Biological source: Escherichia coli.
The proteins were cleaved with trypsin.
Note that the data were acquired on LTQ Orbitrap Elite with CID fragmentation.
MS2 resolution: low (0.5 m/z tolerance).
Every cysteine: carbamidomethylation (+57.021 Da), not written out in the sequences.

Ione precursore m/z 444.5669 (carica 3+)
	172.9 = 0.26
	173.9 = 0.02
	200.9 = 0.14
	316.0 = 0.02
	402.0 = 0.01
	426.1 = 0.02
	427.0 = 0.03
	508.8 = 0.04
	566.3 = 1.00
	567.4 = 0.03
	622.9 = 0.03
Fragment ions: 508.8 = y9++; 566.3 = y10++; 622.9 = y11++; 200.9 = b2+; 316.0 = b3+; 427.0 = b4-H2O+; 172.9 = a2+
Possible peptides:
1. SLDEVRDDIAAK (very likely)
Calculated monoisotopic mass: 1330.6729 Da
Mass error: +4.5 ppm
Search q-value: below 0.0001
Organism: Escherichia coli
Precursor neutral mass: 1330.679 Da
Residues the ladder does not order: E4-K12